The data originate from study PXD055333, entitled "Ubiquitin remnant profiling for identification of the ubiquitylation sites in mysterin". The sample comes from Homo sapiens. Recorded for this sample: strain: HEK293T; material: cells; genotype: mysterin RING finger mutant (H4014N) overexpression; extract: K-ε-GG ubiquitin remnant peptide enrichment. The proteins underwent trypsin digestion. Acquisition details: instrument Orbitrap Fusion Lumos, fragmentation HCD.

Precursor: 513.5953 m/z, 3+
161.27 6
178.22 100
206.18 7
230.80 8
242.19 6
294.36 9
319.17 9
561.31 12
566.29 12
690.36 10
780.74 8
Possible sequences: {"VTHVEPWEK[+114.0429]GSR": 0.90}
Chemical formula: C67H103N21O21; Precursor mass error: +0.2 ppm; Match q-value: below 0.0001; Protein's organism: Homo sapiens; Precursor neutral mass: 1537.764 Da; Residues the ladder does not order: V1-E5, P6-W7, G10-R12
Fragment annotation: 566.29 (b5), 561.31 (y4), 690.36 (y5), 319.17 (y3)